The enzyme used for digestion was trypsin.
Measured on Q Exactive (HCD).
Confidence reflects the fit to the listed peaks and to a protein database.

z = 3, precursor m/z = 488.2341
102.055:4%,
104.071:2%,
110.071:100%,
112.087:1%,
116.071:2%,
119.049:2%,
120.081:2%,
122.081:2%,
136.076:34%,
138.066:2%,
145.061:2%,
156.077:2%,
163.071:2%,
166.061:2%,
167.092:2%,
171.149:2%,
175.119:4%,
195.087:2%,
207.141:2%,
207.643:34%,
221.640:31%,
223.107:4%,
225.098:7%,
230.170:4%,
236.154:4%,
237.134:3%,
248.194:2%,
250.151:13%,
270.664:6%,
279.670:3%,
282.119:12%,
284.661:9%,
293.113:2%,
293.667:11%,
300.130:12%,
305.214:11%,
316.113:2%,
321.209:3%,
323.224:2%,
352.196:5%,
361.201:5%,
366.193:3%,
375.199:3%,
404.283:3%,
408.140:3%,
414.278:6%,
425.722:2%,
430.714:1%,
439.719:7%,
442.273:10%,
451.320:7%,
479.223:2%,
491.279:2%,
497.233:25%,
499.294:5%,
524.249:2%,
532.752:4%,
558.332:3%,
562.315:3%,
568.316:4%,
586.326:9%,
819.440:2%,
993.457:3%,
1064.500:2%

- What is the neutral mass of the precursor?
  First m/z − 1.00728, then × 3: 1461.680 Da.

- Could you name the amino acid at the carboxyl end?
  G = glycine.

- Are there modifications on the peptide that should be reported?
  Yes, this peptide has a TMTpro tag on the N-terminus.

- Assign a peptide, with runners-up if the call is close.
  [TMTpro]-HGSYEDAVHSG 0.99

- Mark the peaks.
  Imm-E at 102.055, Imm-H at 110.071, Imm-Y at 136.076, y2-H2O at 145.061, y2 at 163.071, b1^2 at 221.640, int(HS) at 225.098, int(VH) at 237.134, b2^2 at 250.151, y3-H2O at 282.119, b3-H2O^2 at 284.661, int(YE) at 293.113, b3^2 at 293.667, y3 at 300.130, intact tag at 305.214, int(EDA) at 316.113, b4-H2O^2 at 366.193, b4^2 at 375.199, int(YED) at 408.140, a1 at 414.278, b5-H2O^2 at 430.714, b5^2 at 439.719, b1 at 442.273, b6^2 at 497.233, b2 at 499.294, b7^2 at 532.752, a3 at 558.332, b3-H2O at 568.316, b3 at 586.326, b6 at 993.457, b7 at 1064.500

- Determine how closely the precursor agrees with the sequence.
  Error -0.3 ppm vs. calculated m/z 488.2342.

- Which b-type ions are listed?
  b1, b2, b3, b4, b5, b6 and b7.

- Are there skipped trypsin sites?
  It has none.

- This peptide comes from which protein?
  T-complex protein 1 subunit alpha (TCP1, P17987), residues 542 to 552.